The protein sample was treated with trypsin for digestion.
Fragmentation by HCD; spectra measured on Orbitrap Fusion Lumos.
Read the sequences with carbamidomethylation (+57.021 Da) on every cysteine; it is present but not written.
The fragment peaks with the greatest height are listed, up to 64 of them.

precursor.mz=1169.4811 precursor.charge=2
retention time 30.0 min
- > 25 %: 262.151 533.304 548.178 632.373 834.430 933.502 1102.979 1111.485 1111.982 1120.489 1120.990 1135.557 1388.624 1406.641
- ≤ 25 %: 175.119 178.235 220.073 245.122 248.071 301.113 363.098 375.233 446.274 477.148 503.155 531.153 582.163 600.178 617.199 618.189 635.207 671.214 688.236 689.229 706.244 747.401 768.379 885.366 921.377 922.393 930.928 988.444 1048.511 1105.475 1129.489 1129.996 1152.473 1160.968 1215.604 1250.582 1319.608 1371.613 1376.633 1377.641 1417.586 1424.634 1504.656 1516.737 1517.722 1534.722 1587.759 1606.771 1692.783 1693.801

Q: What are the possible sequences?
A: SCDNASAKSS[Phospho]DSDVSDVSAISR (99%)

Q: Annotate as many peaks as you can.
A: 632.373 [y6+]; 1135.557 [y11+]; 1406.641 [y14-H3PO4+]; 933.502 [y9+]; 533.304 [y5+]; 834.430 [y8+]; 548.178 [b5+]; 262.151 [y2+]; 1120.489 [prec-H3PO4++]; 1319.608 [y13-H3PO4+]; 175.119 [y1+]; 446.274 [y4+]; 1250.582 [y12+]; 1160.968 [prec-NH3++]; 531.153 [b5-NH3+]; 688.236 [b7-H2O+]; 747.401 [y7+]; 689.229 [b7-NH3+]; 1693.801 [y17-H3PO4+ isotope]; 375.233 [y3+]; 248.071 [b2+]; 1534.722 [y15-H3PO4+]; 635.207 [b6+]; 617.199 [b6-H2O+]; 1692.783 [y17-H3PO4+]; 921.377 [b9+]; 618.189 [b6-NH3+]; 706.244 [b7+]; 1048.511 [y10+]; 363.098 [b3+]; 988.444 [y19++]; 922.393 [y18-H2O++]; 1417.586 [y13+]; 301.113 [int(DNA)]; 245.122 [y2-NH3+]; 220.073 [a2+]; 477.148 [b4+]

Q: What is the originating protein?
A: Regulating synaptic membrane exocytosis protein 1 (Rims1, Q99NE5), residues 1102 to 1123.